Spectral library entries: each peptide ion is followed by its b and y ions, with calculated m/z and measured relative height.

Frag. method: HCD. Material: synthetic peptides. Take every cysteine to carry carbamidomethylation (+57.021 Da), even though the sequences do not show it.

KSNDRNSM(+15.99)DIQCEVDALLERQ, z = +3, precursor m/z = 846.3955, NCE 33
MZ = 147.08, abundance = 68, annotation = y1; MZ = 216.13, abundance = 4, annotation = b2; MZ = 301.16, abundance = 4, annotation = b5^2
MZ = 303.18, abundance = 22, annotation = y2; MZ = 358.18, abundance = 4, annotation = b6^2; MZ = 432.22, abundance = 20, annotation = y3
MZ = 445.20, abundance = 8, annotation = b4; MZ = 532.72, abundance = 90, annotation = b9^2; MZ = 545.30, abundance = 37, annotation = y4
MZ = 589.27, abundance = 29, annotation = b10^2; MZ = 616.80, abundance = 5, annotation = y10^2; MZ = 653.30, abundance = 28, annotation = b11^2
MZ = 658.39, abundance = 33, annotation = y5; MZ = 715.35, abundance = 9, annotation = b6; MZ = 729.43, abundance = 82, annotation = y6
MZ = 733.31, abundance = 10, annotation = b12^2; MZ = 797.83, abundance = 19, annotation = b13^2; MZ = 844.45, abundance = 100, annotation = y7
MZ = 904.88, abundance = 12, annotation = b15^2; MZ = 940.40, abundance = 6, annotation = b16^2; MZ = 943.52, abundance = 51, annotation = y8
MZ = 1064.44, abundance = 17, annotation = b9; MZ = 1072.56, abundance = 49, annotation = y9; MZ = 1177.53, abundance = 5, annotation = b10
MZ = 1205.04, abundance = 8, annotation = y20^2; MZ = 1232.59, abundance = 41, annotation = y10; MZ = 1305.59, abundance = 8, annotation = b11
MZ = 1360.65, abundance = 12, annotation = y11

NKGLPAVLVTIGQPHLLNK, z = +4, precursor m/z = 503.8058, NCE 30
MZ = 147.11, abundance = 11, annotation = y1; MZ = 243.15, abundance = 5, annotation = b2; MZ = 244.17, abundance = 33, annotation = y4^2
MZ = 255.66, abundance = 4, annotation = b5^2; MZ = 261.16, abundance = 15, annotation = y2; MZ = 291.17, abundance = 4, annotation = b6^2
MZ = 340.71, abundance = 11, annotation = b7^2; MZ = 361.22, abundance = 13, annotation = y6^2; MZ = 374.24, abundance = 9, annotation = y3
MZ = 397.25, abundance = 7, annotation = b8^2; MZ = 407.24, abundance = 1, annotation = y11^3; MZ = 413.25, abundance = 20, annotation = b4
MZ = 453.76, abundance = 27, annotation = y8^2; MZ = 487.32, abundance = 10, annotation = y4; MZ = 510.30, abundance = 37, annotation = b5
MZ = 560.83, abundance = 55, annotation = y10^2; MZ = 581.34, abundance = 59, annotation = b6; MZ = 610.36, abundance = 27, annotation = y11^2
MZ = 624.38, abundance = 5, annotation = y5; MZ = 666.90, abundance = 6, annotation = y12^2; MZ = 680.41, abundance = 100, annotation = b7
MZ = 721.44, abundance = 74, annotation = y6; MZ = 793.49, abundance = 38, annotation = b8; MZ = 849.49, abundance = 4, annotation = y7
MZ = 906.52, abundance = 55, annotation = y8; MZ = 1019.60, abundance = 11, annotation = y9; MZ = 1120.65, abundance = 9, annotation = y10

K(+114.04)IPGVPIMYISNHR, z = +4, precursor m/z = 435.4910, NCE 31
MZ = 175.12, abundance = 14, annotation = y1; MZ = 257.13, abundance = 3, annotation = y4^2; MZ = 312.18, abundance = 10, annotation = y2
MZ = 313.67, abundance = 8, annotation = y5^2; MZ = 356.23, abundance = 14, annotation = b2; MZ = 377.53, abundance = 30, annotation = y9^3
MZ = 395.20, abundance = 13, annotation = y6^2; MZ = 426.22, abundance = 14, annotation = y3; MZ = 453.28, abundance = 4, annotation = b3
MZ = 460.72, abundance = 29, annotation = y7^2; MZ = 461.91, abundance = 5, annotation = y12^3; MZ = 510.30, abundance = 61, annotation = b4
MZ = 513.25, abundance = 69, annotation = y4; MZ = 517.27, abundance = 18, annotation = y8^2; MZ = 565.79, abundance = 50, annotation = y9^2
MZ = 609.37, abundance = 100, annotation = b5; MZ = 626.34, abundance = 50, annotation = y5; MZ = 692.36, abundance = 2, annotation = y12^2
MZ = 789.40, abundance = 58, annotation = y6; MZ = 920.44, abundance = 59, annotation = y7; MZ = 1033.52, abundance = 8, annotation = y8
MZ = 1130.58, abundance = 11, annotation = y9

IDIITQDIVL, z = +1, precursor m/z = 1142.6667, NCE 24
MZ = 342.20, abundance = 12, annotation = b3; MZ = 455.29, abundance = 13, annotation = b4; MZ = 556.33, abundance = 9, annotation = b5
MZ = 587.34, abundance = 9, annotation = y5; MZ = 684.39, abundance = 23, annotation = b6; MZ = 688.39, abundance = 13, annotation = y6
MZ = 799.42, abundance = 100, annotation = b7; MZ = 801.47, abundance = 4, annotation = y7; MZ = 912.50, abundance = 97, annotation = b8
MZ = 914.56, abundance = 1, annotation = y8; MZ = 1011.57, abundance = 78, annotation = b9

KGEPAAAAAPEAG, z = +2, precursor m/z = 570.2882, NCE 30
MZ = 147.08, abundance = 21, annotation = y2; MZ = 276.12, abundance = 2, annotation = y3; MZ = 315.17, abundance = 3, annotation = b3
MZ = 348.69, abundance = 7, annotation = b8^2; MZ = 373.17, abundance = 46, annotation = y4; MZ = 384.21, abundance = 11, annotation = b9^2
MZ = 412.22, abundance = 1, annotation = b4; MZ = 432.73, abundance = 7, annotation = b10^2; MZ = 444.21, abundance = 5, annotation = y5
MZ = 483.26, abundance = 4, annotation = b5; MZ = 497.25, abundance = 4, annotation = b11^2; MZ = 532.77, abundance = 1, annotation = b12^2
MZ = 554.29, abundance = 6, annotation = b6; MZ = 625.33, abundance = 10, annotation = b7; MZ = 696.37, abundance = 22, annotation = b8
MZ = 767.40, abundance = 100, annotation = b9; MZ = 825.41, abundance = 1, annotation = y10; MZ = 864.46, abundance = 1, annotation = b10
MZ = 993.50, abundance = 31, annotation = b11

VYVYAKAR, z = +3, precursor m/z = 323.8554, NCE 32
MZ = 175.12, abundance = 31, annotation = y1; MZ = 223.15, abundance = 2, annotation = y4^2; MZ = 246.16, abundance = 11, annotation = y2
MZ = 263.14, abundance = 14, annotation = b2; MZ = 304.68, abundance = 15, annotation = y5^2; MZ = 354.21, abundance = 4, annotation = y6^2
MZ = 374.25, abundance = 21, annotation = y3; MZ = 445.29, abundance = 60, annotation = y4; MZ = 608.35, abundance = 100, annotation = y5
MZ = 707.42, abundance = 14, annotation = y6

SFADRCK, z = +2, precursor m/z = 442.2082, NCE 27
MZ = 147.11, abundance = 3, annotation = y1; MZ = 235.11, abundance = 25, annotation = b2; MZ = 306.14, abundance = 3, annotation = b3
MZ = 307.14, abundance = 2, annotation = y2; MZ = 325.16, abundance = 18, annotation = y5^2; MZ = 398.69, abundance = 30, annotation = y6^2
MZ = 421.17, abundance = 2, annotation = b4; MZ = 463.24, abundance = 13, annotation = y3; MZ = 577.27, abundance = 2, annotation = b5
MZ = 578.27, abundance = 18, annotation = y4; MZ = 649.31, abundance = 100, annotation = y5; MZ = 737.30, abundance = 2, annotation = b6
MZ = 796.38, abundance = 3, annotation = y6

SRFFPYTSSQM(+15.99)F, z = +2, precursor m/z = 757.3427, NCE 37
MZ = 166.09, abundance = 21, annotation = y1; MZ = 244.14, abundance = 37, annotation = b2; MZ = 313.12, abundance = 61, annotation = y2
MZ = 391.21, abundance = 30, annotation = b3; MZ = 399.70, abundance = 4, annotation = b6^2; MZ = 450.22, abundance = 13, annotation = b7^2
MZ = 538.28, abundance = 100, annotation = b4; MZ = 635.33, abundance = 9, annotation = b5; MZ = 798.39, abundance = 56, annotation = b6
MZ = 899.44, abundance = 25, annotation = b7; MZ = 976.41, abundance = 2, annotation = y8; MZ = 986.47, abundance = 19, annotation = b8
MZ = 1073.51, abundance = 19, annotation = b9; MZ = 1201.56, abundance = 24, annotation = b10

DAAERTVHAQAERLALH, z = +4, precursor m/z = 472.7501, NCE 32
MZ = 156.08, abundance = 100, annotation = y1; MZ = 187.07, abundance = 19, annotation = b2; MZ = 258.11, abundance = 2, annotation = b3
MZ = 269.16, abundance = 6, annotation = y2; MZ = 305.20, abundance = 3, annotation = y5^2; MZ = 322.65, abundance = 2, annotation = b6^2
MZ = 340.20, abundance = 2, annotation = y3; MZ = 372.19, abundance = 1, annotation = b7^2; MZ = 382.54, abundance = 18, annotation = y10^3
MZ = 405.24, abundance = 4, annotation = y7^2; MZ = 415.57, abundance = 1, annotation = y11^3; MZ = 440.72, abundance = 13, annotation = b8^2
MZ = 469.26, abundance = 6, annotation = y8^2; MZ = 479.24, abundance = 3, annotation = b13^3; MZ = 501.28, abundance = 3, annotation = y13^3
MZ = 504.78, abundance = 28, annotation = y9^2; MZ = 516.93, abundance = 2, annotation = b14^3; MZ = 540.61, abundance = 16, annotation = b15^3
MZ = 544.30, abundance = 18, annotation = y14^3; MZ = 567.98, abundance = 70, annotation = y15^3; MZ = 573.31, abundance = 15, annotation = y10^2
MZ = 575.78, abundance = 2, annotation = b11^2; MZ = 578.31, abundance = 9, annotation = b16^3; MZ = 591.66, abundance = 11, annotation = y16^3
MZ = 644.30, abundance = 6, annotation = b6; MZ = 673.37, abundance = 2, annotation = y12^2; MZ = 738.43, abundance = 4, annotation = y6
MZ = 743.37, abundance = 16, annotation = b7; MZ = 809.46, abundance = 10, annotation = y7; MZ = 810.42, abundance = 9, annotation = b15^2
MZ = 937.52, abundance = 4, annotation = y8; MZ = 1008.56, abundance = 2, annotation = y9